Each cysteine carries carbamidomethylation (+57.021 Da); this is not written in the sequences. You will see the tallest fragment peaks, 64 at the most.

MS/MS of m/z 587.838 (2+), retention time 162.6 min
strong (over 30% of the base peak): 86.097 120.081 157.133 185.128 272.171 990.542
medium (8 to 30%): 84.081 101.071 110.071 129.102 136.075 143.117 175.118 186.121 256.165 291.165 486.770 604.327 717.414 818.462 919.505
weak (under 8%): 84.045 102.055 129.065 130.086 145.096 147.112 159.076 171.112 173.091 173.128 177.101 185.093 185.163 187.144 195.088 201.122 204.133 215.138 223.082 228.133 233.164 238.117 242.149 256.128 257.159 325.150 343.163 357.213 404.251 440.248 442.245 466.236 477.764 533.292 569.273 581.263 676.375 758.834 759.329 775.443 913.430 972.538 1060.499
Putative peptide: AIATTLAELSGK [99%]
PTMs: none
Calculated monoisotopic mass: 1173.6605 Da
Intensity explained: 63%
Cleavages seen: 10 of 11
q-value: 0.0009
Stretches of unproven order: A1-I2
Identified fragments: y1 at 147.112 | y2 at 204.133 | y3 at 291.165 | y4 at 404.251 | y5 at 533.292 | y6 at 604.327 | y7 at 717.414 | y8 at 818.462 | y9 at 919.505 | y10 at 990.542 | b2 at 185.128 | b3 at 256.165 | b4 at 357.213 | y1-H2O at 129.102 | y1-NH3 at 130.086 | y2-H2O at 186.121 | y10-H2O at 972.538 | y10-H2O^2+ at 486.770 | b5-H2O at 440.248 | a2 at 157.133 | internal AT-CO at 145.096 | internal AT at 173.091 | internal LS-CO at 173.128 | internal TL-CO at 187.144 | internal LS at 201.122 | internal TL at 215.138 | Imm-E-H2O at 84.045 | Imm-K-NH3 at 84.081 | Imm-L/I at 86.097 | Imm-E at 102.055

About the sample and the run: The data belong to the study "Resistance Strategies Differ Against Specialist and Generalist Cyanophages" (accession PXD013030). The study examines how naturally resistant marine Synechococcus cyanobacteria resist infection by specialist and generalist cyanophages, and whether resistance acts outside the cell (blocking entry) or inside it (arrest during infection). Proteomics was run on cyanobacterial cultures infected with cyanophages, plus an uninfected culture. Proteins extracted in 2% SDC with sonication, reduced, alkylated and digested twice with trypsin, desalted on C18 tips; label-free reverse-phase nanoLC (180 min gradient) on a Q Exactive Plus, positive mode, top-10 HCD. Protein digestion was performed with trypsin. Fragmentation used: HCD.